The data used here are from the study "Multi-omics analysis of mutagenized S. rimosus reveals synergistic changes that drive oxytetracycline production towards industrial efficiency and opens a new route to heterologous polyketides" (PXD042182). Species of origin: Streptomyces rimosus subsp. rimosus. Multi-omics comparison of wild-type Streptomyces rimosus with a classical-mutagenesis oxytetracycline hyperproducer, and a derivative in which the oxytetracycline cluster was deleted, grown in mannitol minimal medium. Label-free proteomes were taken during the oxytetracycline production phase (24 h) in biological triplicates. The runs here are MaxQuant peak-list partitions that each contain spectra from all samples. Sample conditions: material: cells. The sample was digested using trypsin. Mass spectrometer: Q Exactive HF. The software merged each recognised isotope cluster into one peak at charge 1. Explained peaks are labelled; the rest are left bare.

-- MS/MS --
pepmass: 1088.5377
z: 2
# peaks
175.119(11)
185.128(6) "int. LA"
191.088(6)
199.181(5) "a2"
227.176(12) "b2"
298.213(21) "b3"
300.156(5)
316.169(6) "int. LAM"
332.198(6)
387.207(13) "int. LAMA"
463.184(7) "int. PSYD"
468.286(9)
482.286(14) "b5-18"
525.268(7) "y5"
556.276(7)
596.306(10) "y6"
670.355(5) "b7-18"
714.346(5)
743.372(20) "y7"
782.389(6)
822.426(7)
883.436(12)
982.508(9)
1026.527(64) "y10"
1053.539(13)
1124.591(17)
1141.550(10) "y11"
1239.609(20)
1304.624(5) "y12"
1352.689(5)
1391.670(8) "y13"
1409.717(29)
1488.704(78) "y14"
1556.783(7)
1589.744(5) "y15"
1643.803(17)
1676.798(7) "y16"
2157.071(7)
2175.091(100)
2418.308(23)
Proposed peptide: ILAMASTPSYDPSVFAGSSFK
Reliability: confident, 99%
Next best: n/a
Modifications: none
Formula: C99H150N22O31S
Theoretical neutral mass: 2175.0558 Da
Mass error: +2.3 ppm
Protein: Penicillin-binding protein A (pbpA2, A0ABY3YZR8)
Residues: 169-189
Taxon: Streptomyces rimosus
Order not shown by the fragments: M4-A5, P12-V14, G17-K21